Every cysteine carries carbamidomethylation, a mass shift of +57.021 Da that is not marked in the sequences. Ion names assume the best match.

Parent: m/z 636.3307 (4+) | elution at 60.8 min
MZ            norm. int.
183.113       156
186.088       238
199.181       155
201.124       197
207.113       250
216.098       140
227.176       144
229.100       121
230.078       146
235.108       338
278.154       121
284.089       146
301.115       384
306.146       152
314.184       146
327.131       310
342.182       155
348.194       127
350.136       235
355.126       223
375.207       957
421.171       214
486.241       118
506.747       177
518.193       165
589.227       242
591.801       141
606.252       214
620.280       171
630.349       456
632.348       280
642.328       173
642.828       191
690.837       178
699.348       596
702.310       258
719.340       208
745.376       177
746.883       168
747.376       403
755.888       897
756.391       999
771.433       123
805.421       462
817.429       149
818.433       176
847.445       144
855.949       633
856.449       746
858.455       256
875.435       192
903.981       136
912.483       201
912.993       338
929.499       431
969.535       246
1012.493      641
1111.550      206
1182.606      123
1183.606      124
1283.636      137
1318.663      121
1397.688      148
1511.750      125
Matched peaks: y2+ (278.154) | y3+ (375.207) | y5+ (632.348) | y6+ (747.376) | y7+ (875.435) | y8+ (1012.493) | y8++ (506.747) | y9+ (1111.550) | y10+ (1182.606) | y10++ (591.801) | y11+ (1283.636) | y11++ (642.328) | y12+ (1397.688) | y12++ (699.348) | y13++ (755.888) | y14++ (805.421) | y15++ (855.949) | y16++ (912.483) | b2+ (186.088) | b3+ (301.115) | b6+ (606.252) | b7+ (719.340) | y4-H2O+ (486.241) | y12-NH3++ (690.837) | y13-H2O++ (746.883) | y15-NH3++ (847.445) | y16-NH3++ (903.981) | b3-NH3+ (284.089) | b4-NH3+ (355.126) | b5-NH3+ (518.193) | b6-NH3+ (589.227) | b7-NH3+ (702.310) | internal TV-H2O (183.113) | internal LL-CO (199.181) | internal TV (201.124) | internal AY-CO (207.113) | internal NT (216.098) | internal LL (227.176) | internal PM (229.100) | internal ND (230.078) | internal AY (235.108) | internal AYA (306.146) | internal YAL (348.194) | internal DAY (350.136) | internal DAYA (421.171) | y11++ iso1 (642.828) | y13++ iso1 (756.391) | y15++ iso1 (856.449) | y16++ iso1 (912.993) | y10+ iso1 (1183.606)
Suggested sequence: ANDAYALLTVLNTAVHQDKEPMK [99%]
PTMs: none
Chemical formula: C111H180N30O36S
Monoisotopic mass: 2541.2897 Da
Mass error: +1.6 ppm
Stretches of unproven order: A1-N2, A4-A6, K19-E20, M22-K23

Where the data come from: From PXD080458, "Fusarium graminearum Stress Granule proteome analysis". Organism of origin: Fusarium graminearum. Peptides were produced with trypsin as the protease. Which instrument? Q Exactive.